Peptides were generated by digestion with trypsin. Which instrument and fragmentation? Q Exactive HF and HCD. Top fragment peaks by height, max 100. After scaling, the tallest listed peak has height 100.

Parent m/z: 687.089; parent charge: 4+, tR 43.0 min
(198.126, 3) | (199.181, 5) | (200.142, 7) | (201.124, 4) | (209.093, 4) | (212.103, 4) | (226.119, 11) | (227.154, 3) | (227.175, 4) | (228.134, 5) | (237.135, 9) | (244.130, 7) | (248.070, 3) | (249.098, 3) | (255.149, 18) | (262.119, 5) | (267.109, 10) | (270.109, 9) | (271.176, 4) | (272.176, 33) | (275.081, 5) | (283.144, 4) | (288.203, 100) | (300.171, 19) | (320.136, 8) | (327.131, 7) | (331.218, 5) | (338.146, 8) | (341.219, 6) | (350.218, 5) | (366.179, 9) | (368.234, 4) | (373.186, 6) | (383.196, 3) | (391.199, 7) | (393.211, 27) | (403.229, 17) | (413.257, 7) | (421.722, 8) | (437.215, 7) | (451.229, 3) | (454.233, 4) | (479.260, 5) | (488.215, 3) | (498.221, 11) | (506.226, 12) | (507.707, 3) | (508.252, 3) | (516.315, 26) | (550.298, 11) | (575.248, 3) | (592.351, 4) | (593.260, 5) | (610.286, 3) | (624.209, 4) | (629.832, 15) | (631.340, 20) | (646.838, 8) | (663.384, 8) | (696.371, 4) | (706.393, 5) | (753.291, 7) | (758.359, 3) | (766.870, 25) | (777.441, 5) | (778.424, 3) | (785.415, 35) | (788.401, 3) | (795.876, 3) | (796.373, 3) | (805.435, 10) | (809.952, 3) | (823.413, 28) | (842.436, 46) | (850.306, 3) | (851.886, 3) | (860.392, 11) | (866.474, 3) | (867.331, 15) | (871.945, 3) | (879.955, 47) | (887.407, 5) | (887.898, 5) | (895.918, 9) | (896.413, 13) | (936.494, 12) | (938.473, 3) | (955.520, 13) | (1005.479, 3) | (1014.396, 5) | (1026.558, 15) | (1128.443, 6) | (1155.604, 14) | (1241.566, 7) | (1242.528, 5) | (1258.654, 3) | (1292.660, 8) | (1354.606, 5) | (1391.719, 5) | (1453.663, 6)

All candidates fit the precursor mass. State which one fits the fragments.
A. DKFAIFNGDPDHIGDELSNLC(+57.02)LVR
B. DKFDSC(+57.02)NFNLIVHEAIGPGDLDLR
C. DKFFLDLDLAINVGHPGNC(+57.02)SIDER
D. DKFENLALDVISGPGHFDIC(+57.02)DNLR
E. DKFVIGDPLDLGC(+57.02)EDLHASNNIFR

B, namely DKFDSC(+57.02)NFNLIVHEAIGPGDLDLR. Matching the b and y ions to the spectrum gives 2 for A, 30 for B, 2 for C, 5 for D and 2 for E.

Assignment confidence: 99%
Assigned peaks: 288.20 y2, 403.23 y3, 516.32 y4, 631.34 y5, 785.42 y7, 393.21 y7++, 842.44 y8, 421.72 y8++, 955.52 y9, 1026.56 y10, 1155.60 y11, 1292.66 y12, 646.84 y12++, 1391.72 y13, 696.37 y13++, 866.47 y16++, 244.13 b2, 391.20 b3, 506.23 b4, 593.26 b5, 753.29 b6, 867.33 b7, 1014.40 b8, 507.71 b8++, 1128.44 b9, 1354.61 b11, 1453.66 b12, 795.88 b13++, 860.39 b14++, 895.92 b15++, 271.18 y2-NH3, 226.12 b2-H2O, 373.19 b3-H2O, 488.22 b4-H2O, 575.25 b5-H2O, 850.31 b7-NH3, 851.89 b14-NH3++, 887.41 b15-NH3++, 199.18 internal LI-CO, 212.10 internal GPG, 227.18 internal LI, 228.13 internal NL, 237.14 internal VH, 248.07 internal SC(+57.02), 249.10 internal HE-H2O, 262.12 internal NF, 267.11 internal HE, 270.11 internal PGD, 275.08 internal C(+57.02)N, 320.14 internal HEA-H2O, 327.13 internal GPGD, 338.15 internal HEA, 341.22 internal NLI, 350.22 internal IVH, 366.18 internal VHE, 383.20 internal PGDL, 437.22 internal VHEA, 451.23 internal HEAI, 479.26 internal IVHE, 498.22 internal PGDLD, 796.37 b13++ 13C, 896.41 b15++ 13C